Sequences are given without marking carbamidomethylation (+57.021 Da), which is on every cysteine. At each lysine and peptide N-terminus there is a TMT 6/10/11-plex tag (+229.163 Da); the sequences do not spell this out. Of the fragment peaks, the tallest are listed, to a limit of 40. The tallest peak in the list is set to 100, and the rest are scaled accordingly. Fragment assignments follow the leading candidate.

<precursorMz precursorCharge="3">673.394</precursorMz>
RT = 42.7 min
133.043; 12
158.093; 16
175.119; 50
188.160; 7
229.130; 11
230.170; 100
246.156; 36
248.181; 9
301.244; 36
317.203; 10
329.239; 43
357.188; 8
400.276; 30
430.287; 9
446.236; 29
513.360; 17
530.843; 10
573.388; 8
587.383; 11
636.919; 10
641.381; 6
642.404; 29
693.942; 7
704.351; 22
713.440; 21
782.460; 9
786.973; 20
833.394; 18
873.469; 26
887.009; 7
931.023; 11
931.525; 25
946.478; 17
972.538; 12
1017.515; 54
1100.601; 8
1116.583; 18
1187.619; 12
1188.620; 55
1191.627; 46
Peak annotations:
230.170 → cleaved tag
175.119 → y1
246.156 → y2
446.236 → y4
786.973 → b11(2+)
158.093 → y1-NH3
229.130 → y2-NH3
587.383 → b7(2+)
530.843 → b6(2+)
636.919 → b8(2+)
317.203 → b1
430.287 → b2
357.188 → y3-H2O
887.009 → b13(2+)
693.942 → b9(2+)
Best match: SIVSKSIVNADAEAR [99%]
Formula: C81[13C]8H154N22[15N]2O28; Monoisotopic mass: 2017.1573 Da; Matched intensity: 38%; Source protein: Allophycocyanin alpha chain (apcA, P06112); Organism: Synechococcus sp.; Residues the ladder does not order: V3-S6, A10-D11, A12-E13
Further peaks fit a co-eluting peptide: VALEACVQAR [z=2] - b2 400.276, b3 513.360, b4 642.404, y6 704.351, b5 713.440, y7 833.394, b6 873.469, y8 946.478, b7 972.538, y9 1017.515, b8 1100.601

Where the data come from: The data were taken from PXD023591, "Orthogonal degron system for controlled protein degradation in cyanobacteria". This sample is of Synechococcus elongatus PCC 7942 = FACHB-805 origin. Enzymatic digestion was performed using trypsin.